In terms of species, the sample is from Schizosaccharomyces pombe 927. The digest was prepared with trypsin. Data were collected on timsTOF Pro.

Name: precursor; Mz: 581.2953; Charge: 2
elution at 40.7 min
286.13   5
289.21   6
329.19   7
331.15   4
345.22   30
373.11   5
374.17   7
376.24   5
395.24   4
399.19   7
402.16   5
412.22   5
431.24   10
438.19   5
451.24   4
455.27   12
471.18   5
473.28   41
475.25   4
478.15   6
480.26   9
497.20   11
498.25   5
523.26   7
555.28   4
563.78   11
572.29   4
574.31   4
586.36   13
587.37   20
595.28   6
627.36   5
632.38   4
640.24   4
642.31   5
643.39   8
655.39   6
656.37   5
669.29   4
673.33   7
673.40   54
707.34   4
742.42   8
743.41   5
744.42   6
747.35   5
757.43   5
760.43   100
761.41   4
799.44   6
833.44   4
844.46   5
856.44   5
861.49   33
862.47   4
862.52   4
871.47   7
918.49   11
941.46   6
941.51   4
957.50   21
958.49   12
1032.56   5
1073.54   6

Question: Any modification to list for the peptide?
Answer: No modifications to list.

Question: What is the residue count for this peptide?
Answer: Number of residues: 11.

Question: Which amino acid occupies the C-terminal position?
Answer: Arginine, R.

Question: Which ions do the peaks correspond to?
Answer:
y7 760.43
y6 673.40
y4 473.28
y8 861.49
y3 345.22
y9-H2O 957.50
y5 586.36
y9-NH3 958.49
y4-H2O 455.27
y8++ 431.24
y7-H2O 742.42
a4 374.17
y10-NH3 1073.54
y6-H2O 655.39
b4 402.16
y7-NH3 743.41
y8-NH3 844.46
y6-NH3 656.37
b5-H2O 471.18
prec-H2O++ 572.29

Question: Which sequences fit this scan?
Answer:
* ADNTSSLQGIR, probability 99%

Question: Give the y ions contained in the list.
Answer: y3, y4, y5, y6, y7 and y8.

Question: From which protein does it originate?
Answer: Uncharacterized membrane protein C14C4.07 (SPAC14C4.07, O13714), residues 479 to 489.

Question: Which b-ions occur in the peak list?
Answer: b4.